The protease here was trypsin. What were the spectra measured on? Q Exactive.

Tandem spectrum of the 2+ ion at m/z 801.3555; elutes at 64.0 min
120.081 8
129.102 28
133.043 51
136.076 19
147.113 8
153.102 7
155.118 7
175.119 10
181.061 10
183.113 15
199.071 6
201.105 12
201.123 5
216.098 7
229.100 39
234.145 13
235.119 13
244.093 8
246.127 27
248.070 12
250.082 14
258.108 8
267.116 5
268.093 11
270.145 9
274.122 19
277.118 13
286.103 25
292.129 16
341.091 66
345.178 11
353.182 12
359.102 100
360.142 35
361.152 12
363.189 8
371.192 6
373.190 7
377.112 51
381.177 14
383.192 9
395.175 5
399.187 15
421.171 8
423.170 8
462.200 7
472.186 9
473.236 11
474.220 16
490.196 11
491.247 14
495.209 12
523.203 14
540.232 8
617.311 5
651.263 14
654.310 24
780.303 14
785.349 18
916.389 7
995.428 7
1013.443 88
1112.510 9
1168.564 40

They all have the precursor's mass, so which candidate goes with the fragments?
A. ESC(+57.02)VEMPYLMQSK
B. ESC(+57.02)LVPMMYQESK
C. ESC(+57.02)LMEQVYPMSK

B, peptide ESC(+57.02)LVPMMYQESK. Ion matches (b and y): 3 for A, 11 for B and 6 for C.

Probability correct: 0.99
Fragment matches:
* 129.102 = y1-H2O
* 133.043 = imm. C(cam)
* 136.076 = imm. Y
* 147.113 = y1
* 199.071 = b2-H2O
* 234.145 = y2
* 345.178 = y3-H2O
* 359.102 = b3-H2O
* 360.142 = int PMM
* 361.152 = int SC(+57.02)L
* 363.189 = y3
* 373.190 = int C(+57.02)LV
* 377.112 = b3
* 421.171 = int YQE
* 423.170 = int MYQ
* 462.200 = a4
* 472.186 = b4-H2O
* 473.236 = y4-H2O
* 474.220 = y4-NH3
* 490.196 = b4
* 491.247 = y4
* 523.203 = int PMMY
* 651.263 = int PMMYQ
* 654.310 = y5
* 780.303 = int PMMYQE
* 785.349 = y6
* 916.389 = y7
* 995.428 = y8-H2O
* 1013.443 = y8
* 1112.510 = y9